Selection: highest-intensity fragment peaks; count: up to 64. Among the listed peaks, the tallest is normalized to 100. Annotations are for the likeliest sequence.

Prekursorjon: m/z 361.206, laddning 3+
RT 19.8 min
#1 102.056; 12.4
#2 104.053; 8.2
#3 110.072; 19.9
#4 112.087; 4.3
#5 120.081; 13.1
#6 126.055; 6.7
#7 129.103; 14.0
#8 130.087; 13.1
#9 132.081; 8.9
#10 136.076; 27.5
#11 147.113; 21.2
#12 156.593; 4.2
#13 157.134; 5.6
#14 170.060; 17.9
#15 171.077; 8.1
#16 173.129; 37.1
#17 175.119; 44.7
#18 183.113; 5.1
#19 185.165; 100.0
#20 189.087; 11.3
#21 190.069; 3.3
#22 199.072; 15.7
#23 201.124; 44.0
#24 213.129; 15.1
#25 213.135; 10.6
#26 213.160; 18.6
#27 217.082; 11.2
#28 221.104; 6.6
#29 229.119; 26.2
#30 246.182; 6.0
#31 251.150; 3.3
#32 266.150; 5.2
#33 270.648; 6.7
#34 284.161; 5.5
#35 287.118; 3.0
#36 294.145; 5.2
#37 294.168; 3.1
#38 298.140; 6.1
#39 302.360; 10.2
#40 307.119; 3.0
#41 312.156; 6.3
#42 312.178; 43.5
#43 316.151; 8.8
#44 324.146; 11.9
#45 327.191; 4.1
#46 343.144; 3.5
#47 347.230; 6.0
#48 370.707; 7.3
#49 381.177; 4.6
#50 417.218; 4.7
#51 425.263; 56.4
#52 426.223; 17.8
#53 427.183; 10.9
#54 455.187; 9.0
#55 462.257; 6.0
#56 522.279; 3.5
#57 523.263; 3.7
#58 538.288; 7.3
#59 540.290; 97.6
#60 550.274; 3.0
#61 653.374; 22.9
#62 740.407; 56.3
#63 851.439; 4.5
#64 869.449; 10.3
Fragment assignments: 175.12 is y1 | 312.18 is y2 | 156.59 is y2++ | 425.26 is y3 | 213.14 is y3++ | 540.29 is y4 | 270.65 is y4++ | 653.37 is y5 | 327.19 is y5++ | 740.41 is y6 | 370.71 is y6++ | 869.45 is y7 | 213.16 is b2 | 294.17 is y2-H2O | 522.28 is y4-H2O | 523.26 is y4-NH3 | 851.44 is y7-H2O | 426.22 is y7-H2O++ | 185.17 is a2 | 173.13 is SI-CO internal | 183.11 is SI-H2O internal | 189.09 is ES-CO internal | 199.07 is ES-H2O internal | 201.12 is SI internal | 217.08 is ES internal | 229.12 is VE internal | 251.15 is LH internal | 298.14 is VES-H2O internal | 316.15 is VES internal | 102.06 is imm. E | 110.07 is imm. H | 112.09 is imm. R-NH3
Candidate peptides:
  LVESIDLHR: 99%
Modifications: none; Formula: C47H80N14O15; Theoretical neutral mass: 1080.5928 Da; Measured neutral mass: 1080.596 Da; Order not fixed by the main ion series: L1-V2

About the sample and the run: The biological source of the sample is Legionella pneumophila. Cleavage enzyme: trypsin. Acquired on Q Exactive with HCD.